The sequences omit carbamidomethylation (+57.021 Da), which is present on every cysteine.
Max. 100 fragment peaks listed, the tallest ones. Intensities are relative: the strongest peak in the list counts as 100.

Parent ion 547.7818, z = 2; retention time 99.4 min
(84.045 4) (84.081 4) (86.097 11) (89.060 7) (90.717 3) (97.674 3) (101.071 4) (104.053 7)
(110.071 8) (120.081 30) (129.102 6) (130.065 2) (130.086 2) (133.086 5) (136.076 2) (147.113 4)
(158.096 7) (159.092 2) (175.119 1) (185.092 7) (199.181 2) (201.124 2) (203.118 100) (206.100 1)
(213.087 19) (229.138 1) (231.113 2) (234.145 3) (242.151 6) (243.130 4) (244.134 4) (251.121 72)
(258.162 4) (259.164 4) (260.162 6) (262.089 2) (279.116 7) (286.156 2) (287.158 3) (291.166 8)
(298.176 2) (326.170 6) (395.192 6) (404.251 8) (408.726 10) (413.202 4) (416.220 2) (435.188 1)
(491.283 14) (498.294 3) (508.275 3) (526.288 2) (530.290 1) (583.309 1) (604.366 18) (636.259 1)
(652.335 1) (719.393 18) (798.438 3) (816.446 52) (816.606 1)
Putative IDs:
  FMPDISLGSK (0.99)
Molecular formula: C49H79N11O15S
Precursor mass error: +1.2 ppm
Matched intensity: 60%
Protein: Uncharacterized protein (LtaPh_1507700, A0A640KDV4)
Protein's organism: Leishmania tarentolae
Measured neutral mass: 1093.549 Da
Order not shown by the fragments: F1-M2
Explained peaks: 147.113: y1, 234.145: y2, 291.166: y3, 404.251: y4, 491.283: y5, 604.366: y6, 719.393: y7, 816.446: y8, 408.726: y8++, 279.116: b2, 129.102: y1-H2O, 130.086: y1-NH3, 798.438: y8-H2O, 251.121: a2, 185.092: int PD-CO, 201.124: int IS, 213.087: int PD, 326.170: int PDI, 413.202: int PDIS, 526.288: int PDISL, 583.309: int PDISLG, 84.081: imm. K-NH3, 86.097: imm. L/I, 104.053: imm. M, 120.081: imm. F

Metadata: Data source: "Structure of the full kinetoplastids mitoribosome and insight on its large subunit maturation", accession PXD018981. Species listed for the study: Leishmania tarentolae and Trypanosoma cruzi cruzi. Protease used: trypsin. How were the spectra acquired? On Q Exactive, using HCD.